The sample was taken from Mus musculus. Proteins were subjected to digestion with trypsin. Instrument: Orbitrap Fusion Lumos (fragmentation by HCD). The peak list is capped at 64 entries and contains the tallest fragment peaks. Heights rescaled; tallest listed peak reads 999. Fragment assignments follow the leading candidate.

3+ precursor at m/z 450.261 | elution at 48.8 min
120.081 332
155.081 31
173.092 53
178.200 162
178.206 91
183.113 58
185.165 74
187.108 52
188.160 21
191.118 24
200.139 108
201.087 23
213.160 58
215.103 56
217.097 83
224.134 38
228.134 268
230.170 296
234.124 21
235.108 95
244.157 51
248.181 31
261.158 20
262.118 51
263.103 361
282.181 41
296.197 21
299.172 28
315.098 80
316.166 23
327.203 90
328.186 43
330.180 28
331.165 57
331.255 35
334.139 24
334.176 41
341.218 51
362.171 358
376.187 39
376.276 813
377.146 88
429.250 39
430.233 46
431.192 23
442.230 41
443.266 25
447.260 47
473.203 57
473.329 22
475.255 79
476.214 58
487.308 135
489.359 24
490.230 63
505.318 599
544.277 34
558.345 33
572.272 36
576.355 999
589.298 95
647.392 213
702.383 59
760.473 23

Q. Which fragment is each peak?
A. immonium F (120.081), internal-AE-CO (173.092), internal-VI-CO (185.165), internal-DV-CO (187.108), internal-IN-CO (200.139), internal-AE (201.087), internal-VI (213.160), internal-DV (215.103), internal-IN (228.134), tag ion (230.170), a2 (235.108), y2-H2O^2 (244.157), b2 (263.103), internal-NLA (299.172), internal-VIN (327.203), internal-DVI (328.186), a3 (334.176), internal-INL (341.218), b3 (362.171), y1 (376.276), y6-NH3^2 (429.250), internal-DVIN (442.230), a4 (447.260), b4 (475.255), y2-H2O (487.308), y2 (505.318), y3-H2O (558.345), b5-NH3 (572.272), y3 (576.355), b5 (589.298), y4 (647.392), b6 (702.383), y5 (760.473)

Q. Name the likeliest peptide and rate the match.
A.
* FDVINLAAEK[+229.1629] [0.99]

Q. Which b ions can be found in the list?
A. b2, b3, b4, b5 and b6.

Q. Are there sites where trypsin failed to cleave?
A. Missed cleavages: none.

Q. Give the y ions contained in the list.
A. y1, y2, y3, y4 and y5.